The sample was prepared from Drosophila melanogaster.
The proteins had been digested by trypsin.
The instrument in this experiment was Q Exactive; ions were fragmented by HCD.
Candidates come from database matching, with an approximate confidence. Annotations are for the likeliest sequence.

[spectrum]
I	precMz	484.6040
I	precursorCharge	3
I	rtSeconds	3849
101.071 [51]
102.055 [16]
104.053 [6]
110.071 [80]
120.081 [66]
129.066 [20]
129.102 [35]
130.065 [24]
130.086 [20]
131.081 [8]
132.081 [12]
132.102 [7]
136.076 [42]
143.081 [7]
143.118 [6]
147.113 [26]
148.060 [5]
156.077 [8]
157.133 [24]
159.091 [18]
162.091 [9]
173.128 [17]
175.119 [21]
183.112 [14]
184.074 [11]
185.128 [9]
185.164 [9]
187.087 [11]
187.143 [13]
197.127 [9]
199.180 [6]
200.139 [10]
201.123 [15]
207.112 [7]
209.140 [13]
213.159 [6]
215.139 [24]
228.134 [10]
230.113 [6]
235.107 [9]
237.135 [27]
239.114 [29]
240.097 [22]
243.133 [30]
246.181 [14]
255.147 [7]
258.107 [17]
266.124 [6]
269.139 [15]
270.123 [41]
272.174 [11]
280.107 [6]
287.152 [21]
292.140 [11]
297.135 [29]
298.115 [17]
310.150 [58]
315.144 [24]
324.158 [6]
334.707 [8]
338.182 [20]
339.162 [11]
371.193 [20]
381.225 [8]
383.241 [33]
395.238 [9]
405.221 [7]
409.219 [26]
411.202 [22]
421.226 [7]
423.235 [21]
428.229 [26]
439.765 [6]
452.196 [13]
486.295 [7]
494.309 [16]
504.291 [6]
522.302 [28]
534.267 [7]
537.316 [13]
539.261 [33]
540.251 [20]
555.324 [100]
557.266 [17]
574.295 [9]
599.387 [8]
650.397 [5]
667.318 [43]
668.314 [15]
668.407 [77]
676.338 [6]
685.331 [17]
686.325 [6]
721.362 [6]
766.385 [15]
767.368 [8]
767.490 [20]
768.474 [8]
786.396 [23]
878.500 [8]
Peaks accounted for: 147.113 [y1 +K] | 246.181 [y2 +V] | 383.241 [y3 +H] | 555.324 [y5 +AT] | 668.407 [y6 +L] | 334.707 [y6^2+] | 315.144 [b2 +QW] | 428.229 [b3 +L] | 557.266 [b4 +E] | 685.331 [b5 +Q] | 129.102 [y1-H2O] | 130.086 [y1-NH3] | 537.316 [y5-H2O] | 650.397 [y6-H2O] | 878.500 [y8-NH3] | 297.135 [b2-H2O] | 298.115 [b2-NH3] | 411.202 [b3-NH3] | 539.261 [b4-H2O] | 540.251 [b4-NH3] | 667.318 [b5-H2O] | 766.385 [b6-H2O] | 767.368 [b6-NH3] | 101.071 [a1] | 287.152 [a2] | 157.133 [int(LA-CO)] | 185.128 [int(LA)] | 185.164 [int(VL-CO)] | 200.139 [int(QV-CO)] | 209.140 [int(HV-CO)] | 213.159 [int(VL)] | 215.139 [int(LE-CO)] | 228.134 [int(QV)] | 230.113 [int(EQ-CO)] | 237.135 [int(HV)] | 239.114 [int(TH)] | 240.097 [int(EQ-H2O)] | 243.133 [int(LE)] | 258.107 [int(EQ)] | 292.140 [int(ATH-H2O)] | 310.150 [int(ATH)] | 338.182 [int(THV)] | 371.193 [int(LEQ)] | 409.219 [int(ATHV)] | 423.235 [int(LATH)] | 102.055 [Imm-E] | 110.071 [Imm-H] | 159.091 [Imm-W]
ID: QWLEQVLATHVK, very high
PTMs: none | Precursor mass error: -2.1 ppm | Explained intensity: 64% | Bonds covered: 9 of 11 | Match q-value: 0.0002 | Measured neutral mass: 1450.790 Da | Stretches of unproven order: Q1-W2, A8-T9